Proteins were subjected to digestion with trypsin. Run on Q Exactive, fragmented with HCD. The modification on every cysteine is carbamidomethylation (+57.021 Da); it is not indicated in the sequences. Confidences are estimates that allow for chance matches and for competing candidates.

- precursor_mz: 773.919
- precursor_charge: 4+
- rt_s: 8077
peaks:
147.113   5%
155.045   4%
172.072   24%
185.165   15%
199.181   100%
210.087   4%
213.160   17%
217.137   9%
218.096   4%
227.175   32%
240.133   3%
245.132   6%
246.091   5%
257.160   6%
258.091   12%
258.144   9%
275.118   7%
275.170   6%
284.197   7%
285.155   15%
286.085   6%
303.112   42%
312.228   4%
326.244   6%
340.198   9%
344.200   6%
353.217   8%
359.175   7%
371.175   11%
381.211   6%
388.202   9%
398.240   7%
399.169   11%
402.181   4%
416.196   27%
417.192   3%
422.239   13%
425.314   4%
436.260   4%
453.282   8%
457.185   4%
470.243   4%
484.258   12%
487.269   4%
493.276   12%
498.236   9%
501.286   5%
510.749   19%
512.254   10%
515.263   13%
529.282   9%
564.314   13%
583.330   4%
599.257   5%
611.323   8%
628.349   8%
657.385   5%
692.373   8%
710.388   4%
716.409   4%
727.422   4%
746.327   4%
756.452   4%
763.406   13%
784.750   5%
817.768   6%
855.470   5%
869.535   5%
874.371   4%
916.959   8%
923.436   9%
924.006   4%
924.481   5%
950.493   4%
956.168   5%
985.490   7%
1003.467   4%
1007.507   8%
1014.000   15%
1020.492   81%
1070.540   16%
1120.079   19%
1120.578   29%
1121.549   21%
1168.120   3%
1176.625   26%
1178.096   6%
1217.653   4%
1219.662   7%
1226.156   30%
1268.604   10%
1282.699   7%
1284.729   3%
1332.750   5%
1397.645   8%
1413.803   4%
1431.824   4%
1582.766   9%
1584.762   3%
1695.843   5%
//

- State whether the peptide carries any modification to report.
  No reportable modification.

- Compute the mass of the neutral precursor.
  Neutral mass = 4 × (m/z − 1.00728) = 3091.647 Da.

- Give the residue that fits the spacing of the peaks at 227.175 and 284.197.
  The distance between the peaks is 57.022, which fits the residue mass of glycine (G), 57.021.

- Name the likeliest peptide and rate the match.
  1) LLGNMIVIVLGHHLGKEFTPCAQAAFQK 99%

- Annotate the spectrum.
  147.113 y1
172.072 int GN
185.165 int IV-CO
199.181 a2
213.160 int IV
217.137 int MI-CO
218.096 int NM-CO
227.175 b2
245.132 int MI
246.091 int NM
257.160 y2-H2O
258.091 int PC
258.144 y2-NH3
275.170 y2
284.197 b3
285.155 int LGN
303.112 int GNM
312.228 int VIV
326.244 int IVI
344.200 int MIV
359.175 int NMI
381.211 b4-NH3
398.240 b4
416.196 int LGNM
422.239 y3
425.314 int IVIV
457.185 int PCAQ
493.276 y4
501.286 a5
510.749 y9 2+
512.254 b5-NH3
529.282 b5
564.314 y5
599.257 int PCAQAA
692.373 y6
763.406 y7
784.750 y21 3+
817.768 y22 3+
855.470 y23 3+
916.959 y16 2+
923.436 y8
956.168 y26 3+
985.490 y17 2+
1003.467 y9-NH3
1014.000 y18 2+
1020.492 y9
1070.540 y19 2+
1120.079 y20 2+
1120.578 y20 2+ isotope
1121.549 y10
1168.120 y21-NH3 2+
1176.625 y21 2+
1217.653 y22-NH3 2+
1226.156 y22 2+
1268.604 y11
1282.699 y23 2+
1397.645 y12
1582.766 y14
1695.843 y15

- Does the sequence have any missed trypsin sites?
  Uncut after K16; total 1.

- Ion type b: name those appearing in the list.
  b2, b3, b4 and b5.

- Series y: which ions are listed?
  y1, y2, y3, y4, y5, y6, y7, y8, y9, y10, y11, y12, y14, y15, y16, y17, y18, y19, y20, y21, y22, y23 and y26.

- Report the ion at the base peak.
  Ion a2 is the peak at m/z 199.181: the first 2 residues (LL), charge 1+, minus CO.